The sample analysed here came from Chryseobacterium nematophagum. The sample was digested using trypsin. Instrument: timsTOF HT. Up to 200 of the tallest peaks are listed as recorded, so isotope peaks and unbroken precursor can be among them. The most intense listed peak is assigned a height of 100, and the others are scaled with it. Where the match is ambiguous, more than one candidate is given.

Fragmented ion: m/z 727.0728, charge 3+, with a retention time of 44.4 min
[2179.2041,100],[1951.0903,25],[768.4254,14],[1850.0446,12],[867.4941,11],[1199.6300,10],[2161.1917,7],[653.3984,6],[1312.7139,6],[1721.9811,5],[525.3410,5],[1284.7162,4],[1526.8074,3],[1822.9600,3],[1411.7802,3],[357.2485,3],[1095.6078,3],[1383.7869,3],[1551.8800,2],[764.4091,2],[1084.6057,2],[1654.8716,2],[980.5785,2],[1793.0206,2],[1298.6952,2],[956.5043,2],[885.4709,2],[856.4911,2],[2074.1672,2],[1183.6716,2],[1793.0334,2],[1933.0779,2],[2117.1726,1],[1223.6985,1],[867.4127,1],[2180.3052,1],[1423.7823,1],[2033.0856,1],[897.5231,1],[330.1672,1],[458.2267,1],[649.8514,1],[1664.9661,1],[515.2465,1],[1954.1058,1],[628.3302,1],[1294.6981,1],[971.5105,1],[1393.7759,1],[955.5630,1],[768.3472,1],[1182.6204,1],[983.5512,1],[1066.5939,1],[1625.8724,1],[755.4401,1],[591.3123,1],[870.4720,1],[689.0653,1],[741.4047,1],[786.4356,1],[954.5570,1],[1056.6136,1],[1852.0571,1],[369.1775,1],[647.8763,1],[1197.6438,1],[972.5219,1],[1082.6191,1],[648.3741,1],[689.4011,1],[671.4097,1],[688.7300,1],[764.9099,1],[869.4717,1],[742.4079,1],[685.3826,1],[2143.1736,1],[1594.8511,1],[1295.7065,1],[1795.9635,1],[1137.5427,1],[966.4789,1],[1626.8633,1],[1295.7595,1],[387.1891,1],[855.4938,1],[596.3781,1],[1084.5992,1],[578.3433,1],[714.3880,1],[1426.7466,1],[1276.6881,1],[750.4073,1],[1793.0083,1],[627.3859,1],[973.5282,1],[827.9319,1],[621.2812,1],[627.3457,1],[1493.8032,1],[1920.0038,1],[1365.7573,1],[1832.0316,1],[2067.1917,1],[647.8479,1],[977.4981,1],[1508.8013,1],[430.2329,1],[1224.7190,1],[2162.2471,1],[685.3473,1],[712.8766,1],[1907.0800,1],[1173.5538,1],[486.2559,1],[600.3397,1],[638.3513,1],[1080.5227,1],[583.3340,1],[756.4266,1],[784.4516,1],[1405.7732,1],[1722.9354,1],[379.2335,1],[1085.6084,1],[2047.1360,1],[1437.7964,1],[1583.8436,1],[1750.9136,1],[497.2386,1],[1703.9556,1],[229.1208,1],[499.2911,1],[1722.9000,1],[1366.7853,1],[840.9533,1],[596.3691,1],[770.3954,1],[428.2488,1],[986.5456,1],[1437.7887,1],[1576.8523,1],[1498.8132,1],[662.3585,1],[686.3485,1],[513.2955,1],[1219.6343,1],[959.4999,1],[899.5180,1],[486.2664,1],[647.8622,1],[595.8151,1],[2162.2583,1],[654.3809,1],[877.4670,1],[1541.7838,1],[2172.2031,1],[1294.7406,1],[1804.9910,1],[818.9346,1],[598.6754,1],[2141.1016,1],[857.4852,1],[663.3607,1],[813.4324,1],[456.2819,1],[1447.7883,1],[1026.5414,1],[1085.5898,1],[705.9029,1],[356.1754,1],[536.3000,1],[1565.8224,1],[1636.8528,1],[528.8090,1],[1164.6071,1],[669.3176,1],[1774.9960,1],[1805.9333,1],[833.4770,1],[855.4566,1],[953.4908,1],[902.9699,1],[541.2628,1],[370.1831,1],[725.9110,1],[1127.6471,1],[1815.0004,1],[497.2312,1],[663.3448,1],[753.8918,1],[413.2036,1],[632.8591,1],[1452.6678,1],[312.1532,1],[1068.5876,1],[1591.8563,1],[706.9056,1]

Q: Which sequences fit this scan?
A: DLTGAGLKEAKDIVDGAPAPIK, very high, 99%

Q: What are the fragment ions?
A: 357.2485 -> y3 | 525.3410 -> y5 | 596.3781 -> y6 | 653.3984 -> y7 | 768.4254 -> y8 | 867.4941 -> y9 | 980.5785 -> y10 | 1095.6078 -> y11 | 1223.6985 -> y12 | 1294.7406 -> y13 | 647.8763 -> y13(2+) | 1423.7823 -> y14 | 1551.8800 -> y15 | 1664.9661 -> y16 | 1721.9811 -> y17 | 1793.0206 -> y18 | 1850.0446 -> y19 | 1951.0903 -> y20 | 688.7300 -> y21(3+) | 229.1208 -> b2 | 330.1672 -> b3 | 387.1891 -> b4 | 458.2267 -> b5 | 515.2465 -> b6 | 628.3302 -> b7 | 756.4266 -> b8 | 885.4709 -> b9 | 956.5043 -> b10 | 1084.6057 -> b11 | 1199.6300 -> b12 | 1312.7139 -> b13 | 1411.7802 -> b14 | 1526.8074 -> b15 | 1583.8436 -> b16 | 1654.8716 -> b17 | 827.9319 -> b17(2+) | 1822.9600 -> b19 | 1920.0038 -> b20 | 2033.0856 -> b21 | 1405.7732 -> y14-H2O | 1774.9960 -> y18-H2O | 1832.0316 -> y19-H2O | 1933.0779 -> y20-H2O | 2047.1360 -> y21-NH3 | 312.1532 -> b3-H2O | 369.1775 -> b4-H2O | 497.2386 -> b6-H2O | 1066.5939 -> b11-H2O | 591.3123 -> b12-H2O(2+) | 1294.6981 -> b13-H2O | 647.8622 -> b13-H2O(2+) | 1393.7759 -> b14-H2O | 1508.8013 -> b15-H2O | 1565.8224 -> b16-H2O | 1636.8528 -> b17-H2O | 818.9346 -> b17-H2O(2+) | 1805.9333 -> b19-NH3 | 902.9699 -> b19-H2O(2+) | 430.2329 -> a5 | 600.3397 -> a7 | 1056.6136 -> a11 | 1284.7162 -> a13 | 1383.7869 -> a14 | 1498.8132 -> a15 | 1626.8633 -> a17 | 2179.2041 -> p | 379.2335 -> PAPI internal | 428.2488 -> GLKE internal | 456.2819 -> KDIV internal | 370.1831 -> b4-H2O+i | 648.3741 -> y13(2+)+i | 689.0653 -> y21(3+)+i | 689.4011 -> y21(3+)+2i | 1085.6084 -> b11+i | 1295.7065 -> b13-H2O+i
Another precursor seems to contribute: ASSAGNVVFNNSMR/2 at m/z 727.35, with 621.2812 -> y5 | 686.3485 -> b8 | 768.3472 -> y6 | 867.4127 -> y7 | 966.4789 -> y8 | 1080.5227 -> y9 | 1137.5427 -> y10